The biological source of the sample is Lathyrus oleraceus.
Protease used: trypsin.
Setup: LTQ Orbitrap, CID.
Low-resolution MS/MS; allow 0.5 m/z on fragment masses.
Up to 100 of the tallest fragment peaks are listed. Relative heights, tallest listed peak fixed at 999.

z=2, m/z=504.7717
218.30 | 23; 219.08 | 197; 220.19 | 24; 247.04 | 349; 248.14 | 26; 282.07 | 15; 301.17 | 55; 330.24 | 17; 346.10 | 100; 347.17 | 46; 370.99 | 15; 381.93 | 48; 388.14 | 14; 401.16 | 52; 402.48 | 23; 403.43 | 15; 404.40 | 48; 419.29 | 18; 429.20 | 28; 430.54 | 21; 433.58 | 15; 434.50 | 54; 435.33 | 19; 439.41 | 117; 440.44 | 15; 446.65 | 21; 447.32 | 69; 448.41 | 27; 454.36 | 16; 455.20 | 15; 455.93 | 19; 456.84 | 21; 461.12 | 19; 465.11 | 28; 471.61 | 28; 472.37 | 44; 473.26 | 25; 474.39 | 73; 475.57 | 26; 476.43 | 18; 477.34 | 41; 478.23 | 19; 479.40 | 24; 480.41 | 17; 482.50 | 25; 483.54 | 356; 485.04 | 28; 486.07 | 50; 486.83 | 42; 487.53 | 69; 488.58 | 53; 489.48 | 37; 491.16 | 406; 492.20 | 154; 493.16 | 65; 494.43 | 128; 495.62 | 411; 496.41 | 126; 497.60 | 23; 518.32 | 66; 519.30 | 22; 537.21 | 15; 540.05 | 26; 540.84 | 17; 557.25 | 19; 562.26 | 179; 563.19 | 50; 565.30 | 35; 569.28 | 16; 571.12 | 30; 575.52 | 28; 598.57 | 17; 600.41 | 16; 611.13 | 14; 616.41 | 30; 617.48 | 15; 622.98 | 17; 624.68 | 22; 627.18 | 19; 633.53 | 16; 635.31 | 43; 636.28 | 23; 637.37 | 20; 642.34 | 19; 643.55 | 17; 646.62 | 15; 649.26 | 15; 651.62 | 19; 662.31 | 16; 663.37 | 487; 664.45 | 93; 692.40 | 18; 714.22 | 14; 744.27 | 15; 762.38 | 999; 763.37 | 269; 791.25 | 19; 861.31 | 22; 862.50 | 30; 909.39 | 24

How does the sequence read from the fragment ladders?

The neutral mass calculated from the precursor m/z 504.7717 and charge 2+ is 1007.529 Da.

The y series is read from the C-terminus and starts from water plus a proton (19.018):
y2 218.30: +199.28 = possibly A + K/Q
y ion 491.16: +272.86 = possibly S + W
y ion 562.26: +71.10 = A
y ion 663.37: +101.11 = T
y ion 762.38: +99.01 = V
y ion 909.39: +147.01 = F
Final y -> MH+: 99.15 = V

b series, N-terminal end first, starting from the mass of a proton (1.007):
b2 247.04: +246.03 = possibly D + M, or F + V, or M(+15.99) + V
b3 346.10: +99.06 = V
b4 447.32: +101.22 = T
b5 518.32: +71.00 = A
b ion 862.50: +344.18 = a stretch that the mass alone does not identify
Last b ion to MH+ minus water: 128.03 = K/Q

Given the precursor mass, the b ion at 862.50 and the y ion at 218.30 break bonds that are 71.26 apart: A

So far the sequence reads VFVTA<272.86>A(K/Q), with masses in place of the unread parts.

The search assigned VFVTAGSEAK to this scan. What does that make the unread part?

The gap of 272.86 is GSE, calculated 273.096.
Calculated mass 1007.529 Da; observed 1007.529 Da.

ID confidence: very high, 99%
Identified fragments:
* 218.30 = y2
* 491.16 = y5
* 562.26 = y6
* 663.37 = y7
* 762.38 = y8
* 909.39 = y9
* 247.04 = b2
* 346.10 = b3
* 447.32 = b4
* 518.32 = b5
* 862.50 = b9
* 429.20 = b4-18
* 219.08 = a2
* 495.62 = p-18^2+
* 448.41 = b4 13C
* 492.20 = y5 13C
* 519.30 = b5 13C
* 563.19 = y6 13C
* 664.45 = y7 13C
* 763.37 = y8 13C